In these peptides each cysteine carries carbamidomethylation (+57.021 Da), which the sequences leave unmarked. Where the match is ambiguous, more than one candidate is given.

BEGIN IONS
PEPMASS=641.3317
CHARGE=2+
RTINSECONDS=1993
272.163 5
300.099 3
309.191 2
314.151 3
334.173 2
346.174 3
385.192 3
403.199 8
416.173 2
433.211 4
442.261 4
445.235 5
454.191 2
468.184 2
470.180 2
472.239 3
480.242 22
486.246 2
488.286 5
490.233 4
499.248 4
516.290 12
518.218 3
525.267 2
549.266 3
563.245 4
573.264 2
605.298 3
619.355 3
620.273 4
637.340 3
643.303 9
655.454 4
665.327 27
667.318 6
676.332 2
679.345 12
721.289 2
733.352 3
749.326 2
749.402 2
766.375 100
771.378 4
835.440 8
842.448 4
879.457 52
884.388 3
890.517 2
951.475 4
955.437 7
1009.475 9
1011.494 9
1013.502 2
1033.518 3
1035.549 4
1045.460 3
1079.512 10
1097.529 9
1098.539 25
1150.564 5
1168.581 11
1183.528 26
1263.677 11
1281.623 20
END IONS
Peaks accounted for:
480.242,y4
665.327,y6 +GQ
766.375,y7 +T
879.457,y8 +I
1097.529,y10 +SM
549.266,y10++
1168.581,y11 +A
272.163,b3 +LAS
403.199,b4 +M
516.290,b5 +I
1079.512,y10-H2O
1150.564,y11-H2O
385.192,b4-H2O
433.211,int. SMIT
Putative IDs:
1) LASMITGQFEGK 99%
Modifications: none
Theoretical neutral mass: 1280.6435 Da
Precursor error: +4.2 ppm
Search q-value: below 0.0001
Order taken from the database: G7-Q8, F9-K12

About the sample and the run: Organism of origin: Flavobacterium johnsoniae. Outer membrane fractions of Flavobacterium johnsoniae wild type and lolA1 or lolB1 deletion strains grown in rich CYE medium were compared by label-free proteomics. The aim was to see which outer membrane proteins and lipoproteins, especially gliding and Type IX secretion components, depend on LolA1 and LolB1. The digesting enzyme was trypsin. Instrument of acquisition: timsTOF Pro.